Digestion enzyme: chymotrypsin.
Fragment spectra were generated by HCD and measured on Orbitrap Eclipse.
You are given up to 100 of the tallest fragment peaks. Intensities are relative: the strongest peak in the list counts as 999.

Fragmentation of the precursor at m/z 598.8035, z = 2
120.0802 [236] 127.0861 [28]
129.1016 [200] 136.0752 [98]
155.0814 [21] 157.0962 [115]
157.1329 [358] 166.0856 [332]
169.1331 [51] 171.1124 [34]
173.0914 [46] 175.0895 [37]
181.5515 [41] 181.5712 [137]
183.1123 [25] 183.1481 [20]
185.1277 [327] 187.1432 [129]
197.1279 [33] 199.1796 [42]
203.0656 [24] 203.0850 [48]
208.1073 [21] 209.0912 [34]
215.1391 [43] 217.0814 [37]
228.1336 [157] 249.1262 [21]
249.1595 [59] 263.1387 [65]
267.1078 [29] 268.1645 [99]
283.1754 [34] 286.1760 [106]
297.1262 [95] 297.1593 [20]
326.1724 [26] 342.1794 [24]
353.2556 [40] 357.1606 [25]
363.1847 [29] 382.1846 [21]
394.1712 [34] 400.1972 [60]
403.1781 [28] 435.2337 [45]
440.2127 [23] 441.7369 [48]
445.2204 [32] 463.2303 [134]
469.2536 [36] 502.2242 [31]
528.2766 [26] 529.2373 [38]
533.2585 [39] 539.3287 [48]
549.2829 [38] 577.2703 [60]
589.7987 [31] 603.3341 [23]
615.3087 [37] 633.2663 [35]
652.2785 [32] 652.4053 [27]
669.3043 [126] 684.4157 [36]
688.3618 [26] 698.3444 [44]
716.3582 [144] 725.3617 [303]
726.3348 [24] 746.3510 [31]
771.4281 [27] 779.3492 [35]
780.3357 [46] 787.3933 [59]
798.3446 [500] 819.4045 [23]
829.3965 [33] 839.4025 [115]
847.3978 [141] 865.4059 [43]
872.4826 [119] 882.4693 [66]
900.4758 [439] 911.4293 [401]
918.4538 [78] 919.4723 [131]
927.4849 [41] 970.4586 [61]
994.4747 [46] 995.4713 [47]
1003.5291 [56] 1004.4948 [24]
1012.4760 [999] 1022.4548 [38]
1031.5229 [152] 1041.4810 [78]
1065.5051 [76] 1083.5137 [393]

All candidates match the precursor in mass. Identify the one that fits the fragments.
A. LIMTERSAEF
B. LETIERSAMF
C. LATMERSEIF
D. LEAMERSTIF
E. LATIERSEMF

Choice E, LATIERSEMF. Matching b and y ions: 4 for A, 5 for B, 8 for C, 4 for D and 12 for E.

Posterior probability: 0.99
Peaks accounted for:
y8+ 1012.4760
y6+ 798.3446
b8+ 900.4758
y7+ 911.4293
y9+ 1083.5137
a2+ 157.1329
y1+ 166.0856
b2+ 185.1277
immonium F 120.0802
b9+ 1031.5229
internal TI-CO 187.1432
y5+ 669.3043
a8+ 872.4826
b3+ 286.1760
b3-H2O+ 268.1645
y2+ 297.1262
y9-H2O+ 1065.5051
b8-H2O+ 882.4693
a9+ 1003.5291
b8-H2O++ 441.7369
y8-H2O+ M+1 995.4713
y6-H2O+ 780.3357
internal AT 173.0914
y8-H2O+ 994.4747
internal TI 215.1391
y9-H2O++ 533.2585
internal SE 217.0814
internal TI-H2O 197.1279
y5-NH3+ 652.2785
precursor-H2O++ 589.7987
internal ERSE 502.2242
b7+ 771.4281
internal AT-H2O 155.0814